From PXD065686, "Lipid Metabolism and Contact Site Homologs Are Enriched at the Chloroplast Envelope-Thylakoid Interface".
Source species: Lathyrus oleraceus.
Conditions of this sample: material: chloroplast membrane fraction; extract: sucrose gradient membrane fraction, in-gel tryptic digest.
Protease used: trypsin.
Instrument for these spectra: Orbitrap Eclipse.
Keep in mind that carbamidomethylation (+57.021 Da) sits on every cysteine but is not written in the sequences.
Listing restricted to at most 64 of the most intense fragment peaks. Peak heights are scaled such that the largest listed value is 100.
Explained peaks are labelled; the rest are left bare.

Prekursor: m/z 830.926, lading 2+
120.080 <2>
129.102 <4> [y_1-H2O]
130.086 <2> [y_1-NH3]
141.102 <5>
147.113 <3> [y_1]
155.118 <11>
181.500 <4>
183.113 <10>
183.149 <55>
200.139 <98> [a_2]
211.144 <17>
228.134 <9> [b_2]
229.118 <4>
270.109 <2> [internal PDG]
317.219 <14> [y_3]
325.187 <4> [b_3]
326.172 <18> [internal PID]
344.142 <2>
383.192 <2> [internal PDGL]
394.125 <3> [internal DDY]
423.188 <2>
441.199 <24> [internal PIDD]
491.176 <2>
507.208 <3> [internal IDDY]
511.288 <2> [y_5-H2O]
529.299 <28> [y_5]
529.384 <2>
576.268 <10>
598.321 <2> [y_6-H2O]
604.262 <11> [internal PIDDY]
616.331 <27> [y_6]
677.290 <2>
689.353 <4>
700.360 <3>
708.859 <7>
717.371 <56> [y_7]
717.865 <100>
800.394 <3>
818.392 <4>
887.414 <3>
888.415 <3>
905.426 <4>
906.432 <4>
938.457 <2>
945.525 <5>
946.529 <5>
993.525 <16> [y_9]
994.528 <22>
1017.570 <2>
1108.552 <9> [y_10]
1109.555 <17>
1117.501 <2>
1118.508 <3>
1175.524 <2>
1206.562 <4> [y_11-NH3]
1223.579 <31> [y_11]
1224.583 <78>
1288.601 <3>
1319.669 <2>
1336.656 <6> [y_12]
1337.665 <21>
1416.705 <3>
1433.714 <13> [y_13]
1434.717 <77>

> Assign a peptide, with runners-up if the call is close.
NIPIDDYLTSPDGLK - secure

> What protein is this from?
peptidylprolyl isomerase (KIW84_050279, A0A9D4WL78, Pisum sativum), residues 90 to 104.

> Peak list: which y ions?
y1, y3, y5, y6, y7, y9, y10, y11, y12 and y13.

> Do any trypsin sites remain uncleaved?
No, none.

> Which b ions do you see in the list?
b2 and b3.